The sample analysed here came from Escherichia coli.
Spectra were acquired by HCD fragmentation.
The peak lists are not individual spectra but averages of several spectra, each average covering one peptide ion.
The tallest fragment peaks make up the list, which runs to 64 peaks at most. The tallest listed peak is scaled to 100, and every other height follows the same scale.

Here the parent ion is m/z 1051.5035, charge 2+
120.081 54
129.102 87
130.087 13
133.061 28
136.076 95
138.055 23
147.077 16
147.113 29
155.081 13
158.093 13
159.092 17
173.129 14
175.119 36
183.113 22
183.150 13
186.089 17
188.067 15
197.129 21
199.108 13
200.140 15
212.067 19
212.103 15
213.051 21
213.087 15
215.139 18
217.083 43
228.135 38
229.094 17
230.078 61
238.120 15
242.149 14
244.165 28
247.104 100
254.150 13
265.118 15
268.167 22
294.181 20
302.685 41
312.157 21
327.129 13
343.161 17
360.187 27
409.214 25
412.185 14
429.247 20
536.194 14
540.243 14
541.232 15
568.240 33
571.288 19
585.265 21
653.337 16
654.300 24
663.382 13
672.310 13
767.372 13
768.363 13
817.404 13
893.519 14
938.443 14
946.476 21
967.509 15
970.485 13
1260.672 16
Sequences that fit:
#1 NANDGISLAQTAEGALSEINN (0.90)
Elemental formula: C85H140N26O36; Calculated mass: 2100.9924 Da; Order taken from the database: N1-A2, N3-I6, L8-A12, G14-E18
Matched peaks:
133.061  y1+
158.093  a2+
186.089  b2+
229.094  y2-H2O+
230.078  y2-NH3+
242.149  internal-GAL
247.104  y2+
343.161  y3-NH3+
360.187  y3+
568.240  b6-NH3+
585.265  b6+
654.300  b7-H2O+
672.310  b7+
767.372  b8-H2O+
768.363  b8-NH3+
817.404  y8+
946.476  y9+